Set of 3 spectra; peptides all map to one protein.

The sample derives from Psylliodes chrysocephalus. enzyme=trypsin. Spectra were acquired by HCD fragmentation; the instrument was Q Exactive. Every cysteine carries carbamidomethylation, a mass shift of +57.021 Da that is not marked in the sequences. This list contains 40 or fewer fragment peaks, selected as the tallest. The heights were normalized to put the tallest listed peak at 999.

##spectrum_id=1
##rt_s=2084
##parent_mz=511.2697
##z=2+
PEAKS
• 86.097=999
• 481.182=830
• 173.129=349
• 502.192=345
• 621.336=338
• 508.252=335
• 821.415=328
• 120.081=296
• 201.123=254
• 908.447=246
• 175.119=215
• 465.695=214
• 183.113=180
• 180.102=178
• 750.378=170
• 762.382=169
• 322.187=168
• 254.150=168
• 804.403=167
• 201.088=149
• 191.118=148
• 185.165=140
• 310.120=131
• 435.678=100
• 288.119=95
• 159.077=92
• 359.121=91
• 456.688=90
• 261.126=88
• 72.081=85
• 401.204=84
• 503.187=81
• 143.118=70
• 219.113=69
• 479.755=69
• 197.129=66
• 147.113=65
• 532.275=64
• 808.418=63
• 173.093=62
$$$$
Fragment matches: 175.119 = y1 +R; 322.187 = y2 +F; 508.252 = y4 +GQ[Deamidated]; 621.336 = y5 +L; 750.378 = y6 +E; 821.415 = y7 +A; 908.447 = y8 +S; 201.123 = b2 +LS; 401.204 = b4 +AE; 183.113 = b2-H2O; 254.150 = b3-H2O; 173.129 = a2; 159.077 = internal SA; 173.093 = internal AE-CO; 201.088 = internal AE; 288.119 = internal SAE; 86.097 = imm. L/I; 120.081 = imm. F
Shortlist:
  LSAELGQ[Deamidated]FR [very high]

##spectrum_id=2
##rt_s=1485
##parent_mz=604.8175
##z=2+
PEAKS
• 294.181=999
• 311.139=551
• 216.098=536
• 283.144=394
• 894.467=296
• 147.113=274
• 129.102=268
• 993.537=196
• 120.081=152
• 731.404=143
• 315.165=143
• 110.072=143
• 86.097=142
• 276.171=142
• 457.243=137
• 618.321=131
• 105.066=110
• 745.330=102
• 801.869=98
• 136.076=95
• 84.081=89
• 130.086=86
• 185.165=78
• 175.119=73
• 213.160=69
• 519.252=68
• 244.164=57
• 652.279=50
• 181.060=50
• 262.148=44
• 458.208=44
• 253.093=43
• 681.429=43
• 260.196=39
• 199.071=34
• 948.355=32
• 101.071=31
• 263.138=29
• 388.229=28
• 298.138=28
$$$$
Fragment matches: 175.119 = y1 +R; 262.148 = y2 +S; 519.252 = y4 +QE; 618.321 = y5 +V; 731.404 = y6 +L; 894.467 = y7 +Y; 993.537 = y8 +V; 216.098 = b2 +SQ; 315.165 = b3 +V; 199.071 = b2-NH3; 298.138 = b3-NH3; 86.097 = imm. L/I; 101.071 = imm. Q; 136.076 = imm. Y
Shortlist:
  SQVYLVQESR [very high]

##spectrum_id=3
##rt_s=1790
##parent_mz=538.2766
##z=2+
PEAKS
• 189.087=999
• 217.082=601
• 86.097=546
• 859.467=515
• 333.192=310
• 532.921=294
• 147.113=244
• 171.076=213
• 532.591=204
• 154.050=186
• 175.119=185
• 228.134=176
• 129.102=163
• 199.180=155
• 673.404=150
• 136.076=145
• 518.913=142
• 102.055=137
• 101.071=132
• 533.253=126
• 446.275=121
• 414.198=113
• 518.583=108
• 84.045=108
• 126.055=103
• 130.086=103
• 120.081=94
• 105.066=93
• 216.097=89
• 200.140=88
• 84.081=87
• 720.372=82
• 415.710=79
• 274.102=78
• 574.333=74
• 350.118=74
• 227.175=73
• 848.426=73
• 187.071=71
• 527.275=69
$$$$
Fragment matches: 147.113 = y1 +K; 333.192 = y2 +W; 446.275 = y3 +I; 574.333 = y4 +Q; 673.404 = y5 +V; 859.467 = y7 +GE; 217.082 = b2 +SQ[Deamidated]; 274.102 = b3 +G; 129.102 = y1-H2O; 130.086 = y1-NH3; 189.087 = a2; 187.071 = internal Q[Deamidated]G; 200.140 = internal VQ-CO; 228.134 = internal VQ; 414.198 = internal GEVQ; 84.045 = imm. E-H2O; 84.081 = imm. K-NH3; 86.097 = imm. L/I; 101.071 = imm. Q; 102.055 = imm. E
Shortlist:
  SQ[Deamidated]GEVQIWK [very high]

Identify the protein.
Paramyosin (PSYICH_LOCUS13448, A0A9P0GES1).

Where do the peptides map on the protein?
SQGEVQIWK (292-300), LSAELGQFR (489-497), SQVYLVQESR (865-874).

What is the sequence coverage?
3% (28 of 878 residues).